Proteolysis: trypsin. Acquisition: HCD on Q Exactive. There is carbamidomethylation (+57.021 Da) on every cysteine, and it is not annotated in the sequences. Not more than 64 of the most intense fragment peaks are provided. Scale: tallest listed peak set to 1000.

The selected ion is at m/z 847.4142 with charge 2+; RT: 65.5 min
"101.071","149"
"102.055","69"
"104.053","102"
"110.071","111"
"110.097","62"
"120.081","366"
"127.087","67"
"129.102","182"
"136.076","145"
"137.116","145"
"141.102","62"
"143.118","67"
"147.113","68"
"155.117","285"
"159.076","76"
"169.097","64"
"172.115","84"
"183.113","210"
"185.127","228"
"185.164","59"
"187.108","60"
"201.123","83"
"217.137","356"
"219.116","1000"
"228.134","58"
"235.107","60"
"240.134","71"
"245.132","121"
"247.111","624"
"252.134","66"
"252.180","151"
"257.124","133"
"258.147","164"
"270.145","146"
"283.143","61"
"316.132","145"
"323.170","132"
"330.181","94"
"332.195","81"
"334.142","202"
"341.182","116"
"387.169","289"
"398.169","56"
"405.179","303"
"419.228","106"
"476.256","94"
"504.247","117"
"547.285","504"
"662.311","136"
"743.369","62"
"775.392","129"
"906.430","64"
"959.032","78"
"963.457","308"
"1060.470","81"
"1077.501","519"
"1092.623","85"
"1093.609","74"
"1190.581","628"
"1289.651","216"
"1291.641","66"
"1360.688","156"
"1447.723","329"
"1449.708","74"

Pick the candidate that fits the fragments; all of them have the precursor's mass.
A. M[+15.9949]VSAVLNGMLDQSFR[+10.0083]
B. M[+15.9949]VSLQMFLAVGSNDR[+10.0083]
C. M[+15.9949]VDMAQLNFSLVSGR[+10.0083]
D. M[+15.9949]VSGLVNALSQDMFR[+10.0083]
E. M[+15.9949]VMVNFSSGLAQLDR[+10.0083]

The answer is A. Compare the matched b and y ions: 17 for A, 5 for B, 3 for C, 9 for D and 3 for E.

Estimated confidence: 99%
Fragment annotation:
219.116  a2
1190.581  y10
247.111  b2
1077.501  y9
547.285  y4
120.081  immonium F
217.137  int. ML-28
1447.723  y13
963.457  y8
405.179  b4
387.169  b4-18
185.127  y1
1289.651  y11
183.113  b2-64
334.142  b3
258.147  int. VSA
1360.688  y12
101.071  immonium Q
270.145  b3-64
316.132  b3-18
662.311  y5
775.392  y6
245.132  int. ML
504.247  b5
341.182  b4-64
419.228  y3
104.053  immonium M
476.256  a5
1060.470  y9-17
332.195  y2
159.076  int. SA
240.134  int. VSA-18
169.097  int. VS-18
906.430  y7
187.108  int. VS
235.107  int. SF
228.134  int. LN